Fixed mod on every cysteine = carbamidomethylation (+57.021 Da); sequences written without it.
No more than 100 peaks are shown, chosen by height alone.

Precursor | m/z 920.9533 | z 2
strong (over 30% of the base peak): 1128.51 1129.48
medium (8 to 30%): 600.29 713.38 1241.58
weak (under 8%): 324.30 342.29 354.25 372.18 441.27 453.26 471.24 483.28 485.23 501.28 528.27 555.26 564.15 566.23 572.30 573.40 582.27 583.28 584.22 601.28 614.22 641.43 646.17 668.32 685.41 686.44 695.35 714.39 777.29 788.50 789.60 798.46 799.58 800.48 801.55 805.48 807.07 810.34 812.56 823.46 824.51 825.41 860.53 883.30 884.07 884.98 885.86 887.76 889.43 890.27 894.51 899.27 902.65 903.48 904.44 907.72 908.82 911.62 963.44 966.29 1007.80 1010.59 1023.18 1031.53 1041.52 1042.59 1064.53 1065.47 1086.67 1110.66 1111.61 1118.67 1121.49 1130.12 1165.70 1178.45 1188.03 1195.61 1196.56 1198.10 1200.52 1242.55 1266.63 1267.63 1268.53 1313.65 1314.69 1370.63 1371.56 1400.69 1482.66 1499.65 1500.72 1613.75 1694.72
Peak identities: 528.27 is y4 | 788.50 is y6 | 1128.51 is y9 | 1241.58 is y10 | 1370.63 is y11 | 1499.65 is y12 | 807.07 is y13^2+ | 471.24 is b4 | 600.29 is b5 | 713.38 is b6 | 1313.65 is b11 | 453.26 is b4-H2O | 582.27 is b5-H2O | 695.35 is b6-H2O | 685.41 is a6 | 583.28 is b5-H2O M+1 | 601.28 is b5 M+1 | 714.39 is b6 M+1 | 789.60 is y6 M+1 | 1129.48 is y9 M+1 | 1242.55 is y10 M+1 | 1314.69 is b11 M+1 | 1371.56 is y11 M+1 | 1500.72 is y12 M+1
Interpretation: EVLEEIPDQFLSYMK, 0.99
Modifications: none
Monoisotopic mass: 1839.8965 Da
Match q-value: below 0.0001
Neutral mass: 1839.892 Da

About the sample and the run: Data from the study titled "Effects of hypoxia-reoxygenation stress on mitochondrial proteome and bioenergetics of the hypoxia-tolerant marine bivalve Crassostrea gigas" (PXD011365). Sample origin: Magallana gigas. Recorded for this sample: material: gill mitochondria; extract: phosphoprotein-enriched mitochondrial proteins. Proteins were subjected to digestion with trypsin. Fragment tolerance: 0.5 m/z.